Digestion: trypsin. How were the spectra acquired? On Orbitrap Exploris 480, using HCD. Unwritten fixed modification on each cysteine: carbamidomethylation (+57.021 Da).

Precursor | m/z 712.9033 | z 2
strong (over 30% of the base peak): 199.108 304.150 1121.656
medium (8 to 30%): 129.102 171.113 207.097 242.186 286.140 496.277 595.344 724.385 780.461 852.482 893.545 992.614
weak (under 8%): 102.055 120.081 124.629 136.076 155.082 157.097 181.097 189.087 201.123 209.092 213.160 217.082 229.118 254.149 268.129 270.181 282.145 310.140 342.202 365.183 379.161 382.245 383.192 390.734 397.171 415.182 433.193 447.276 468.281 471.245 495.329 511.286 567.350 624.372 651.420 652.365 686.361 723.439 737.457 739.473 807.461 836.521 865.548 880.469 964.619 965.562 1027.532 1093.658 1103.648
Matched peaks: 207.097 [y2 +TS], 304.150 [y3 +P], 433.193 [y4 +E], 1027.532 [y10], 157.097 [b2 +GV], 270.181 [b3 +L], 495.329 [b5 +KP], 651.420 [b7 +GV], 780.461 [b8 +E], 390.734 [b8 2+], 893.545 [b9 +L], 447.276 [b9 2+], 992.614 [b10 +V], 1121.656 [b11 +E], 189.087 [y2-H2O], 286.140 [y3-H2O], 415.182 [y4-H2O], 1103.648 [b11-H2O], 129.102 [a2], 242.186 [a3], 865.548 [a9], 964.619 [a10], 1093.658 [a11], 155.082 [int. PG], 171.113 [int. PT-CO], 181.097 [int. PT-H2O], 199.108 [int. PT], 201.123 [int. VE-CO], 213.160 [int. VL], 229.118 [int. VE], 254.149 [int. PGV], 342.202 [int. VEL], 382.245 [int. KPGV], 383.192 [int. PGVE], 471.245 [int. ELVE], 496.277 [int. PGVEL], 595.344 [int. PGVELV], 102.055 [immonium E]
Possible peptides: {"GVLKPGVELVEPTS": "firm, 99%"}
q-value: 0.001
Precursor neutral mass: 1423.792 Da
Cleavage: one end was not made by the enzyme